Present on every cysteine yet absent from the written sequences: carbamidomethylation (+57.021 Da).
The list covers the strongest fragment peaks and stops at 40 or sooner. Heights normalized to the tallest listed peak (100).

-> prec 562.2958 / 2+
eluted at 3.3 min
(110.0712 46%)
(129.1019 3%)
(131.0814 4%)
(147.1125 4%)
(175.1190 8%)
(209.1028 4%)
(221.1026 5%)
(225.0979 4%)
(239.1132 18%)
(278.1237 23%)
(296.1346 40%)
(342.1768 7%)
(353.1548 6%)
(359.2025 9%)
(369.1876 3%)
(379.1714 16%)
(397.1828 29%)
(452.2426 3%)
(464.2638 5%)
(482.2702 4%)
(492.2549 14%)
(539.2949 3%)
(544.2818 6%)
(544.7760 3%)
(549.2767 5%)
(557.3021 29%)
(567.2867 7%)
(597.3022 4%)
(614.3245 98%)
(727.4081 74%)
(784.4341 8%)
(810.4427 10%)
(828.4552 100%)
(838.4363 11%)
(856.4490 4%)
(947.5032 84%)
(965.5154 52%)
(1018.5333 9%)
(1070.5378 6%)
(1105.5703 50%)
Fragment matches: y(1) = 175.1190; y(3) = 359.2025; y(5) = 557.3021; y(6) = 614.3245; y(7) = 727.4081; y(8) = 828.4552; y(9) = 965.5154; b(3) = 296.1346; b(4) = 397.1828; b(6) = 567.2867; y(3)-17 = 342.1768; y(5)-18 = 539.2949; y(6)-17 = 597.3022; y(8)-18 = 810.4427; y(9)-18 = 947.5032; y(10)-18 = 1018.5333; b(3)-18 = 278.1237; b(4)-18 = 379.1714; b(5)-18 = 492.2549; b(6)-18 = 549.2767; a(2) = 131.0814; a(4) = 369.1876; AH internal = 209.1028; HT-18 internal = 221.1026; HT internal = 239.1132; imm H = 110.0712
Peptide matches:
- SAHTLGPTPSR, confident
Calculated mass: 1122.5782 Da
Precursor mass error: -1.0 ppm
Cleavages seen: 7 of 10

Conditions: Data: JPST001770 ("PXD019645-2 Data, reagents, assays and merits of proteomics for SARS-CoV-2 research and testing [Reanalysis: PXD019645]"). Protease: trypsin. MS used: Orbitrap Fusion Lumos.